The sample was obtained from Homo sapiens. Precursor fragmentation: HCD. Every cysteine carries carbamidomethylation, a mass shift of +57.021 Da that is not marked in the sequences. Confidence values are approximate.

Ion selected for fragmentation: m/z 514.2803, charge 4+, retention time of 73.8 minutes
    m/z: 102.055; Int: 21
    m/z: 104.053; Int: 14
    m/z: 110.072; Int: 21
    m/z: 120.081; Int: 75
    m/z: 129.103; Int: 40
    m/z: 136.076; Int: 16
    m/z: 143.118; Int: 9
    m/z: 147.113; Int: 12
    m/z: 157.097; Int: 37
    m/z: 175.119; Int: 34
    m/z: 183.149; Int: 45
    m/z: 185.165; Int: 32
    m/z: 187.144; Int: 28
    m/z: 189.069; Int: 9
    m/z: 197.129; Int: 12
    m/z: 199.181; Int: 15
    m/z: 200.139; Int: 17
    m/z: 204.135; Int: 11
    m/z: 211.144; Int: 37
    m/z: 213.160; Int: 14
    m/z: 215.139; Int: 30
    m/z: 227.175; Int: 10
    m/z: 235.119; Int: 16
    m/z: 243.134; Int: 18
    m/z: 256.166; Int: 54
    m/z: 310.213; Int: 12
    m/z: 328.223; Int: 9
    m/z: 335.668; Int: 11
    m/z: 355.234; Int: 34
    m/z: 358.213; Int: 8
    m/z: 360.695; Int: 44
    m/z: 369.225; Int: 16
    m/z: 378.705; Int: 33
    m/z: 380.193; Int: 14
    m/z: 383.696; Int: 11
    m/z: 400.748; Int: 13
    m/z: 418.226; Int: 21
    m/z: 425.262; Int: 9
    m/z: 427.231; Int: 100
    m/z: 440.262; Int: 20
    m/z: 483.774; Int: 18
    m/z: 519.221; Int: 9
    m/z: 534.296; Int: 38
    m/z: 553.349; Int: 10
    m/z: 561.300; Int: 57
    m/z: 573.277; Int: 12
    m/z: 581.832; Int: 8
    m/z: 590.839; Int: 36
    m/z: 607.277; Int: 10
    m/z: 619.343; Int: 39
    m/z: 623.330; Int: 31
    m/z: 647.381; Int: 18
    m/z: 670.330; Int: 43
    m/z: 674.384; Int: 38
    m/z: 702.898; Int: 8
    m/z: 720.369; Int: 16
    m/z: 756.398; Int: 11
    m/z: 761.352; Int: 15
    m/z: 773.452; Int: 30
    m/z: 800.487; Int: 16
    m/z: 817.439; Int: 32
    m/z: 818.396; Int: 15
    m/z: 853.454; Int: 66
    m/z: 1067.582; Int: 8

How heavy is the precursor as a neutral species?
In daltons, 2053.092, from (m/z − 1.00728) × 4.

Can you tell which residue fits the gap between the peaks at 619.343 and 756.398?
The step is 137.055; histidine (H) has residue mass 137.059 and matches it.

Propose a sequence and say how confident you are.
MGVSSGLELLTLPHGHHLR [99%]

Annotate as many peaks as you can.
ion	m/z
y7++	427.231
y7+	853.454
y5+	619.343
y9++	534.296
y10++	590.839
y1+	175.119
y6++	378.705
imm. E	102.055
imm. H	110.072
y11++	647.381
y8++	483.774
b8+	761.352
imm. M	104.053
internal-LLT-H2O	310.213
y6+	756.398
internal-LLT	328.223
y3+	425.262
b6+	519.221
b2+	189.069
y12-H2O++	702.898
y9+	1067.582
y10-H2O++	581.832